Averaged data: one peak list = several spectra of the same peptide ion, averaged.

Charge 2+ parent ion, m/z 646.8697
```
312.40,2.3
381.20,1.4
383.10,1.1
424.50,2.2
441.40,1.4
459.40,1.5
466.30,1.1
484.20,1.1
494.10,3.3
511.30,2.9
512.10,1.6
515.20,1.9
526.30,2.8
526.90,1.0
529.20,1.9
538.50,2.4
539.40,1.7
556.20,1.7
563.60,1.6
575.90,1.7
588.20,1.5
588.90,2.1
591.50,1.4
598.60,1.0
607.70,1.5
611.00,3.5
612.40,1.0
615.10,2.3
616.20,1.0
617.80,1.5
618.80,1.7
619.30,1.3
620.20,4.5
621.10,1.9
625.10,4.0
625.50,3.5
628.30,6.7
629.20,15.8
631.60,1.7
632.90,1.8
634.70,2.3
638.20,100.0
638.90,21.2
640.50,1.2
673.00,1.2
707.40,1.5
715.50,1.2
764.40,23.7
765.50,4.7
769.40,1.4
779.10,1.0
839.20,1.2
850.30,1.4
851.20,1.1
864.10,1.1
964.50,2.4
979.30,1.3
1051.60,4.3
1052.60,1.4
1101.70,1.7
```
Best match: QLSSLPELLHR [near certain]
Modifications: none | Chemical formula: C57H97N17O17 | Calculated monoisotopic mass: 1291.7248 Da | Share of listed intensity explained: 52% | Protein: Putative D-3-phosphoglycerate dehydrogenase (SPCC364.07, P87228) | Protein positions: 237-247 | Organism: Schizosaccharomyces pombe | Order taken from the database: Q1-L2, S3-L5, P6-E7, L8-R11
Assigned peaks: 511.30 b5-H2O+; 526.30 y9++; 538.50 y4+; 638.20 precursor-H2O++; 764.40 y6+; 765.50 y6+ M+1; 1051.60 y9+; 1052.60 y9+ M+1

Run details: Sample: Schizosaccharomyces pombe. Spectra were acquired by CID fragmentation. Fragments were measured at unit resolution, so match them within 0.5 m/z.